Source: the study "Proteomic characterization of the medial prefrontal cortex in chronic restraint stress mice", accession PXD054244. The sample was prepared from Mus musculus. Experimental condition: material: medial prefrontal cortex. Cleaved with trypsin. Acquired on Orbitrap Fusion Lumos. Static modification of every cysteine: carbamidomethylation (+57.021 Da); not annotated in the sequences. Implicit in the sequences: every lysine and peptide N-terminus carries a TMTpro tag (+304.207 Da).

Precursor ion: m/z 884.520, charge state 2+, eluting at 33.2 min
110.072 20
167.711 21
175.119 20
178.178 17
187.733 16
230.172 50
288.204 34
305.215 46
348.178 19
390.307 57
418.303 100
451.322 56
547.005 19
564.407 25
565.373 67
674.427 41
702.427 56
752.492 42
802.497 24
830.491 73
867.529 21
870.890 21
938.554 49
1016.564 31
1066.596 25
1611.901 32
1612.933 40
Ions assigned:
451.322  y(1) +K
564.407  y(2) +L
752.492  y(4) +TS
867.529  y(5) +D
938.554  y(6) +A
1066.596  y(7) +Q
418.303  b(1) +I
565.373  b(2) +F
702.427  b(3) +H
830.491  b(4) +Q
1016.564  b(6) +AD
390.307  a(1)
674.427  a(3)
802.497  a(4)
110.072  Imm-H
305.215  cleaved tag
Interpretation: IFHQADTSLK [99%]
PTMs: only the fixed ones
Elemental formula: C68[13C]14H132N16[15N]4O22
Monoisotopic mass: 1767.0176 Da
Intensity explained: 72%
Neutral mass: 1767.025 Da